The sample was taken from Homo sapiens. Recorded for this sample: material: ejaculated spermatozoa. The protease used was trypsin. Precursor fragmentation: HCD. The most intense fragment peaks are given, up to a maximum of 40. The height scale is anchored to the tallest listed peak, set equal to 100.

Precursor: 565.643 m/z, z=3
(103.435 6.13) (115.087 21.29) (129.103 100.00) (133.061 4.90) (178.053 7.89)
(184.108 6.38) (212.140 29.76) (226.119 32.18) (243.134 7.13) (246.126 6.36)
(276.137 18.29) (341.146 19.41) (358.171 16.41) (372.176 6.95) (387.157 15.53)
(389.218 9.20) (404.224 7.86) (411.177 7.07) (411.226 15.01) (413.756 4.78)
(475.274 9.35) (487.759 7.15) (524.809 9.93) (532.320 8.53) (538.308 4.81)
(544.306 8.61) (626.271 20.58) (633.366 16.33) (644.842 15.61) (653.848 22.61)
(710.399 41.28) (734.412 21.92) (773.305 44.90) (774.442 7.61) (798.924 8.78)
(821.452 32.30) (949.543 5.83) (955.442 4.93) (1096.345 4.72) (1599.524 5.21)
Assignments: y3 = 404.224, y4 = 532.320, y5 = 633.366, y6 = 734.412, y7 = 821.452, y7++ = 411.226, y8 = 949.543, y8++ = 475.274, y9++ = 524.809, y11++ = 653.848, y12++ = 710.399, y13++ = 774.442, b2 = 276.137, b3 = 389.218, y11-H2O++ = 644.842, b2-CH4SO = 212.140, precursor-CH4SO+++ = 544.306, int. IEE = 372.176
What it could be:
  M[Oxidation]KIEEVKSTTKTQR: very strong
PTMs: oxidation on M1; Formula: C70H127N21O25S; Monoisotopic mass: 1693.9033 Da; Bond coverage: 10 of 13; Source protein: RuvB-like 1 (RUVBL1, Q9Y265); Measured neutral mass: 1693.907 Da; Residues the ladder does not order: T12-R14